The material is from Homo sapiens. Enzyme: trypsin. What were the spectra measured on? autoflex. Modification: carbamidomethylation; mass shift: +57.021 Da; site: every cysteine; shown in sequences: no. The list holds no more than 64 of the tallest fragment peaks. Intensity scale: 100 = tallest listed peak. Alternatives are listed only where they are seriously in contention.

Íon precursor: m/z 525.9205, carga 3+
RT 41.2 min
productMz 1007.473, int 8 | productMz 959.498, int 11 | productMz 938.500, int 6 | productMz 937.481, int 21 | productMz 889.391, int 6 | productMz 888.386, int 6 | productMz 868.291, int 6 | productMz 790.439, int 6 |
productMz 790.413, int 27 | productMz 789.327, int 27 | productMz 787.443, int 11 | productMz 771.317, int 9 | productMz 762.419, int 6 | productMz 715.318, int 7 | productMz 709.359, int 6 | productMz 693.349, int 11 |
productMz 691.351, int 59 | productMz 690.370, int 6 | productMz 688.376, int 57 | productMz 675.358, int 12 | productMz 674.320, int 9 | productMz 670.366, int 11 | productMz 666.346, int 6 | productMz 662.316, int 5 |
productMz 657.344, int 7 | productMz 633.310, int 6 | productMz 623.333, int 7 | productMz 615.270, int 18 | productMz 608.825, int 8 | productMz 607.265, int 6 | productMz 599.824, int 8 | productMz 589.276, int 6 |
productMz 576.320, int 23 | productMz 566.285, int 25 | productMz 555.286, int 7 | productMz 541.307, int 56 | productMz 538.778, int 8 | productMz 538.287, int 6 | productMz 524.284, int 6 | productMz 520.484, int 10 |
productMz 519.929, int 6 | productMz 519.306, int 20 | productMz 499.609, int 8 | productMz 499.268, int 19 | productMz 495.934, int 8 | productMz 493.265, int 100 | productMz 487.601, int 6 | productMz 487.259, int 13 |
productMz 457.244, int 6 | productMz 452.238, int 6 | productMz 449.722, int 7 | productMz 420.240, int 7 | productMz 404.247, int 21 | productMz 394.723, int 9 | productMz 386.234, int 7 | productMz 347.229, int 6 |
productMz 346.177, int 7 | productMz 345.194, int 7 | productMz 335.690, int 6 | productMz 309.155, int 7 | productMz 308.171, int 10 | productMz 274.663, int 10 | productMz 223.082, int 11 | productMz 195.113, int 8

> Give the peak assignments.
347.229	y3 +ISK
404.247	y4 +G
541.307	y5 +H
688.376	y6 +F
787.443	y7 +V
959.498	y9 +GD
789.327	b7
888.386	b8 +V
615.270	b11²⁺ +FHG
386.234	y4-H2O
524.284	y5-NH3
670.366	y6-H2O
335.690	y6-H2O²⁺
420.240	b4-H3PO4
519.306	b5-H3PO4
576.320	b6-H3PO4
691.351	b7-H3PO4
771.317	b7-H2O
346.177	b7-H3PO4²⁺
790.413	b8-H3PO4
937.481	b9-H3PO4
566.285	b11-H3PO4²⁺
666.346	b13-H3PO4²⁺
493.265	p-H3PO4³⁺
519.929	p-H2O³⁺
195.113	int. PP
308.171	int. HGI
889.391	b8 13C

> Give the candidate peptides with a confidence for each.
RPPS(ph)VGDVFHGISK
Match probability: 99%

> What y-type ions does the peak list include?
y3, y4, y5, y6, y7 and y9.

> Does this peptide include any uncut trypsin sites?
No.

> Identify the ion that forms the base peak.
The identity of the m/z 493.265 peak is p-H3PO4³⁺: the whole peptide after loss of phosphoric acid.